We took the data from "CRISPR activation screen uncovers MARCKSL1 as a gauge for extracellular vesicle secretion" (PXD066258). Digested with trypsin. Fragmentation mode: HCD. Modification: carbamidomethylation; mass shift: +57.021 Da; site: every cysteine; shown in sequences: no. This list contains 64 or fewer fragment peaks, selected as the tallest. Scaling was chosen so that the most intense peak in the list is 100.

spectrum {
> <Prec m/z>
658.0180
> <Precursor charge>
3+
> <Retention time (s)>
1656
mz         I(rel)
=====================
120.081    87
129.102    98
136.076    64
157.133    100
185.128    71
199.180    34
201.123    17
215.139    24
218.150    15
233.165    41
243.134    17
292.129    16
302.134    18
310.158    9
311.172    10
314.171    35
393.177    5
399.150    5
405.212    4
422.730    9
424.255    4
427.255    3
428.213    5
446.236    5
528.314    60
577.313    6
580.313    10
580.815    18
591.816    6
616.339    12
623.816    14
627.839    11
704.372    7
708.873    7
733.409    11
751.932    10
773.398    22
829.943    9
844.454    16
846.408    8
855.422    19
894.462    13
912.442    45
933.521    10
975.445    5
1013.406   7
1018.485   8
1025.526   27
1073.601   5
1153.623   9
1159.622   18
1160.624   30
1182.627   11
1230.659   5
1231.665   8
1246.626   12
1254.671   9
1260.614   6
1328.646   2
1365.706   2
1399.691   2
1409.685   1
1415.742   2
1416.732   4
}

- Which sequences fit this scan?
  1) ALEIYQTKLGPDDPNVAK: confident, 99%

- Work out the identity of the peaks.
  129.102 = y1-H2O, 136.076 = Y immonium, 157.133 = a2, 185.128 = b2, 201.123 = y2-NH3, 215.139 = int. LE-CO, 218.150 = y2, 243.134 = int. LE, 292.129 = int. YQ, 311.172 = int. PNV, 314.171 = b3, 393.177 = int. YQT, 405.212 = int. IYQ, 427.255 = b4, 428.213 = y8++, 528.314 = y5, 577.313 = y11++, 627.839 = y12++, 773.398 = y14++, 829.943 = y15++, 855.422 = y8, 894.462 = y16++, 912.442 = y9, 1025.526 = y10, 1153.623 = y11, 1254.671 = y12, 1365.706 = y13-NH3

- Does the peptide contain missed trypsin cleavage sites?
  1 left uncut: after K8.